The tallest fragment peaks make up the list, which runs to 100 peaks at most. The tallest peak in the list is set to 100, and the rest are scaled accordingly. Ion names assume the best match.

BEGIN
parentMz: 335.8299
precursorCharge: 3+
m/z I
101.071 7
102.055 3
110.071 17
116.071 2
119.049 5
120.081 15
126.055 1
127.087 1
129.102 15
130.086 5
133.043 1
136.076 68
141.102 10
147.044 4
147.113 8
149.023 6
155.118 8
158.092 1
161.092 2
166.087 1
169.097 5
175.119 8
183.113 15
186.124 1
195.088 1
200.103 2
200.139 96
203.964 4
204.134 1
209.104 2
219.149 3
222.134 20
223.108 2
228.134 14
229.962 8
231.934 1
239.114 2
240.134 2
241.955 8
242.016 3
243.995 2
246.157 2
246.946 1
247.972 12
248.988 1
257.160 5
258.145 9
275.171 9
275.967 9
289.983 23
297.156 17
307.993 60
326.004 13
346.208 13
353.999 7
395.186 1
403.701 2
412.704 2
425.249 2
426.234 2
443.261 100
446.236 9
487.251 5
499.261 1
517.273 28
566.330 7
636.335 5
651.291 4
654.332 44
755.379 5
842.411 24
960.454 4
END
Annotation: 102.06 -> imm. E, 110.07 -> imm. H, 136.08 -> imm. Y, 158.09 -> y1-NH3, 175.12 -> y1, 223.11 -> a2, 246.16 -> y2, 412.70 -> y8-H2O++, 446.24 -> y4, 499.26 -> y5-H2O, 517.27 -> y5, 654.33 -> y6, 755.38 -> y7, 842.41 -> y8
Top hit: YSTHAEAAR
Assignment confidence: very high
Modifications: none | Monoisotopic mass: 1004.4676 Da

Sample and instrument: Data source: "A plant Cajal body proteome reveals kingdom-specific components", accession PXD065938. Source species: Nicotiana benthamiana. Sample details: material: leaf nuclear fractions and isolated Cajal bodies; extract: fluorescence-activated sorted nuclei and particles, crosslink reversed; method: label-free, Orbitrap Exploris 480, top20 HCD; pooled peak list. Digestion was done with trypsin. These are deconvoluted peaks, so an ion of higher charge, the precursor included, can appear at its 1+ m/z.